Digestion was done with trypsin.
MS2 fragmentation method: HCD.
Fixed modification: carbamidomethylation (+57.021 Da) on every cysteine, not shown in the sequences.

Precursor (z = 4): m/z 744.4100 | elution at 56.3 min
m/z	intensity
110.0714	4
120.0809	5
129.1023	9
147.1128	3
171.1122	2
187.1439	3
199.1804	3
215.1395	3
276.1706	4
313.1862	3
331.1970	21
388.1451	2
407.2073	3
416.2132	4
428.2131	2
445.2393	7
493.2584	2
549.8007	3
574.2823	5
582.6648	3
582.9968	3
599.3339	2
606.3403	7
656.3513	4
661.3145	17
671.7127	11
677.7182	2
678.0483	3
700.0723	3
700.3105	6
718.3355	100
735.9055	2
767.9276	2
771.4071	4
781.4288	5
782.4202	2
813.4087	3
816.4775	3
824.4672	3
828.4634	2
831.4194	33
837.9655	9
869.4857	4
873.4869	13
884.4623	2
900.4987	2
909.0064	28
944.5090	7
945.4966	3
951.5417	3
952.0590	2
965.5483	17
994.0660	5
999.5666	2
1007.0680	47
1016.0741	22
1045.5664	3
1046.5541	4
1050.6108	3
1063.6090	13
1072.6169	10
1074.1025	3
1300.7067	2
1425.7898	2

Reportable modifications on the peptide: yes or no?
Modifications to report: none.

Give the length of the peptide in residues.
28 residues.

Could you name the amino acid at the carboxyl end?
Lysine, symbol K.

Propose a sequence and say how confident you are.
- FKVGSHDLTLVNLHLAALTLLGSENPSK, probability 90%

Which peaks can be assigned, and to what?
147.1128 y1, 331.1970 y3, 445.2393 y4, 574.2823 y5, 661.3145 y6, 718.3355 y7, 831.4194 y8, 416.2132 y8++, 944.5090 y9, 1300.7067 y13, 900.4987 y26+++, 276.1706 b2, 656.3513 b6, 884.4623 b8, 493.2584 b9++, 549.8007 b10++, 599.3339 b11++, 781.4288 b14++, 837.9655 b15++, 873.4869 b16++, 582.6648 b16+++, 909.0064 b17++, 606.3403 b17+++, 965.5483 b18++, 1016.0741 b19++, 677.7182 b19+++, 1072.6169 b20++, 129.1023 y1-H2O, 313.1862 y3-H2O, 428.2131 y4-NH3, 813.4087 y8-H2O, 407.2073 y8-H2O++, 1007.0680 b19-H2O++, 1063.6090 b20-H2O++, 171.1122 internal-LG, 187.1439 internal-LT-CO, 215.1395 internal-LT, 388.1451 internal-GSEN, 110.0714 immonium H, 120.0809 immonium F, 582.9968 b16+++ isotope, 678.0483 b19+++ isotope

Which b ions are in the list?
b2, b6, b8, b9, b10, b11, b14, b15, b16, b17, b18, b19 and b20.

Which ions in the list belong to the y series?
y1, y3, y4, y5, y6, y7, y8, y9, y13 and y26.

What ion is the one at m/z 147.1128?
m/z 147.1128: y1, the last residue (K), charge 1+.

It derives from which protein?
Endonuclease/exonuclease/phosphatase family domain-containing protein 1 (EEPD1, Q7L9B9), residues 391 to 418.